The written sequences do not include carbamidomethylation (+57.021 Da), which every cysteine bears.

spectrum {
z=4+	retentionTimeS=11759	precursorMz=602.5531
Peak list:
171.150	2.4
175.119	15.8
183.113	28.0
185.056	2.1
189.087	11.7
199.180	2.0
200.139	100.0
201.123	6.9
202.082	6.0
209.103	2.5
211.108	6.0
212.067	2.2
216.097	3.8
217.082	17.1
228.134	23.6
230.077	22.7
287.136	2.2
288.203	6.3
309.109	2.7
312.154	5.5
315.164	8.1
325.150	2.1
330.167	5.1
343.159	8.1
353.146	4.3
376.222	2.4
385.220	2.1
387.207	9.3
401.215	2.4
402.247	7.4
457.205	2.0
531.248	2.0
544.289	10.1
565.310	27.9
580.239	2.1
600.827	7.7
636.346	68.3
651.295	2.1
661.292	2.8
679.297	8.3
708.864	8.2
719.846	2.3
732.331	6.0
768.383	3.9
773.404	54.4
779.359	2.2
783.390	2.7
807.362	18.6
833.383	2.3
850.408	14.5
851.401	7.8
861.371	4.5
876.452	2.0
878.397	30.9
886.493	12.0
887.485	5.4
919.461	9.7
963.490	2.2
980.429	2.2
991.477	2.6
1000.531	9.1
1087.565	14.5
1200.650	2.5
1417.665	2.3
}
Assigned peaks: none made
Peptide call: no reliable match

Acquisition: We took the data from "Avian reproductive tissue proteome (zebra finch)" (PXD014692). The sample is from Taeniopygia guttata. Gonads dounced in RIPA buffer, 150 µg protein run on NuPAGE gel, 4 molecular-weight fractions per sample, in-gel trypsin digestion, StageTip desalting; EASY-nLC 1200 C18 215-min gradient, Q Exactive HF Top20 DDA, MaxQuant LFQ. Recorded for this sample: run type: fraction series; extract: RIPA buffer protein extract, SDS-PAGE in-gel tryptic digest. The protease here was trypsin. The spectra were recorded with HCD fragmentation.